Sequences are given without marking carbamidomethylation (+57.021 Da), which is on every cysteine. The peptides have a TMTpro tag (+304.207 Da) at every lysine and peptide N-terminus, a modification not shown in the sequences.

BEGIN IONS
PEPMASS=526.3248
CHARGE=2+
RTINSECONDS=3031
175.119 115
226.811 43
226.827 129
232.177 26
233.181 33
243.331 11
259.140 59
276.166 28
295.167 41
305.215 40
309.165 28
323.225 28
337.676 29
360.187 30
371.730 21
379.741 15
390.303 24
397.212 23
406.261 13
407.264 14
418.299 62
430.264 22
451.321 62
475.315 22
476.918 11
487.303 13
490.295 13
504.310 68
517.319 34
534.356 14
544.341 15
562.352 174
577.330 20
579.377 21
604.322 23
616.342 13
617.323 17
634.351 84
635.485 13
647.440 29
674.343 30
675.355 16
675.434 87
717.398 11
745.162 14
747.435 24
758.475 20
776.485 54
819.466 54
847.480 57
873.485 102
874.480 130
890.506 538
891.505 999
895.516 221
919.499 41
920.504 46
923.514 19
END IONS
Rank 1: LGSITTR 0.99
PTMs: only the fixed ones
Elemental formula: C39[13C]7H83N11[15N]2O14
Theoretical neutral mass: 1050.6358 Da
Bond coverage: 6 of 6
Measured neutral mass: 1050.635 Da
Order not shown by the fragments: none
Peak annotations: 175.119 y1 | 276.166 y2 | 490.295 y4 | 577.330 y5 | 634.351 y6 | 418.299 b1 | 475.315 b2 | 562.352 b3 | 675.434 b4 | 776.485 b5 | 259.140 y2-NH3 | 360.187 y3-NH3 | 616.342 y6-H2O | 617.323 y6-NH3 | 309.165 y6-NH3++ | 544.341 b3-H2O | 758.475 b5-H2O | 390.303 a1 | 534.356 a3 | 647.440 a4 | 517.319 prec-H2O++ | 305.215 whole tag

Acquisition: Digestion enzyme: trypsin. Instrument: Orbitrap Fusion Lumos.